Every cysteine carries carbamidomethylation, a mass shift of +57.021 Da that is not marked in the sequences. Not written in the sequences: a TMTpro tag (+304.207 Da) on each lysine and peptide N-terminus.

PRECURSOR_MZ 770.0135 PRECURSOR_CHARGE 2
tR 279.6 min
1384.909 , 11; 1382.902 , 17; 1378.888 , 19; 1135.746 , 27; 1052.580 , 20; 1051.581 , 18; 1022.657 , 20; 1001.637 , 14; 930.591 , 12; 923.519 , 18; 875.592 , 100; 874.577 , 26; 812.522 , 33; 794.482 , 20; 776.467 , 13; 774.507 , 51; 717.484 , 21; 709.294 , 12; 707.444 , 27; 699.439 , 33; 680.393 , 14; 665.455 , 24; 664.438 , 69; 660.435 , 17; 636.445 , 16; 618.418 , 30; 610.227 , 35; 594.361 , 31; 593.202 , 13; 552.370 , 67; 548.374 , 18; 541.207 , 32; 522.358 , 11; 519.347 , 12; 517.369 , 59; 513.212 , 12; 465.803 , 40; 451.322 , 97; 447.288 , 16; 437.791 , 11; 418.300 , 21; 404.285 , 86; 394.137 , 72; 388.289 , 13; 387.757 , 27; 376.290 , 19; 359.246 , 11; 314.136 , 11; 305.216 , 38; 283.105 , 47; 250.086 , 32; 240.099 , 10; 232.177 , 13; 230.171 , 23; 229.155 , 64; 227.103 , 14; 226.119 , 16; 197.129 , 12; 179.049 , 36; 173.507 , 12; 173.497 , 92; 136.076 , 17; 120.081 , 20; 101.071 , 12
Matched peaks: 875.592: y5 | 451.322: y1 | 404.285: b1 | 664.438: b3 | 552.370: y2 | 517.369: b2 | 305.216: whole tag | 1135.746: y7 | 874.577: b5 | 665.455: y3 | 120.081: F immonium | 1022.657: y6 | 376.290: a1 | 636.445: a3
Proposed sequence: VLFPLLTK, very high, 99%
PTMs: only the fixed ones | Chemical formula: C63[13C]14H129N11[15N]4O16 | Theoretical neutral mass: 1538.0093 Da | Error: +2.1 ppm | Explained intensity: 36% | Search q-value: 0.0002 | Protein: Golgi-specific brefeldin A-resistance guanine nucleotide exchange factor 1 (Gbf1, Q6DFZ1) | Protein positions: 1594-1601 | Observed mass: 1538.012 Da | Residues whose order the peaks leave open: P4-L5

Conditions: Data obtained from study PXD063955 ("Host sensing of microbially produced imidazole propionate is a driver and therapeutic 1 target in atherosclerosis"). Taxonomy: Mus musculus. Enzyme used for proteolysis: trypsin. The instrument in this experiment was Orbitrap Fusion; ions were fragmented by HCD.